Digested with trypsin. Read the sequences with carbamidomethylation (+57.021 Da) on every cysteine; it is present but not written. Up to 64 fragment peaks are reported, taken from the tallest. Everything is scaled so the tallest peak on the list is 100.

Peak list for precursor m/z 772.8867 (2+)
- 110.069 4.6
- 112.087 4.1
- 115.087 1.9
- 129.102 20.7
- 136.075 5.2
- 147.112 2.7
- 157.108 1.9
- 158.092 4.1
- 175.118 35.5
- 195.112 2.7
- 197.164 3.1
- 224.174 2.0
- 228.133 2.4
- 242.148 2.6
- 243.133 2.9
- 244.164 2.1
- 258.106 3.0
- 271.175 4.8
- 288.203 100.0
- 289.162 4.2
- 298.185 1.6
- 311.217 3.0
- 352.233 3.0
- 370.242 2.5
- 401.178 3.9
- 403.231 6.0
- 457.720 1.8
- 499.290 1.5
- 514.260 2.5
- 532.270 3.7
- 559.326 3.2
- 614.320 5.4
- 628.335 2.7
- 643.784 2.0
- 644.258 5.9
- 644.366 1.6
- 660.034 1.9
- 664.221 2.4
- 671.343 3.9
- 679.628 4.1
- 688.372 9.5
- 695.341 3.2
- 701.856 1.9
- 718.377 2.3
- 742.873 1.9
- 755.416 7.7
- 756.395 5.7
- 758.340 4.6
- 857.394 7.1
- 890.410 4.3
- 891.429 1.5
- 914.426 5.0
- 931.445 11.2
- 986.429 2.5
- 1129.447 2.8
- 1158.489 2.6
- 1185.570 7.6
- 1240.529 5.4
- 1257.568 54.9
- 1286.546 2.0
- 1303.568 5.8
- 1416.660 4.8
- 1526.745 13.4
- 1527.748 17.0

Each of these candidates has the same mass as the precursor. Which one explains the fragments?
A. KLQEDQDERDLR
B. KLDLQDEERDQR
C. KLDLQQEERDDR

Answer: A
Matched b and y ions: 14 for A, 3 for B and 3 for C.

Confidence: 99%
Labelled peaks: 112.087 imm. R-NH3; 157.108 y1-H2O; 158.092 y1-NH3; 175.118 y1; 224.174 b2-H2O; 242.148 internal LQ; 258.106 internal QE; 271.175 y2-NH3; 288.203 y2; 352.233 b3-H2O; 370.242 b3; 401.178 internal DER; 403.231 y3; 457.720 y7-NH3^2; 499.290 b4; 514.260 internal ERDL; 559.326 y4; 614.320 b5; 643.784 y10-NH3^2; 671.343 y5-NH3; 688.372 y5; 857.394 b7; 914.426 y7-NH3; 931.445 y7; 986.429 b8; 1158.489 y9-NH3; 1240.529 b10-NH3; 1257.568 b10; 1286.546 y10-NH3; 1303.568 y10; 1416.660 y11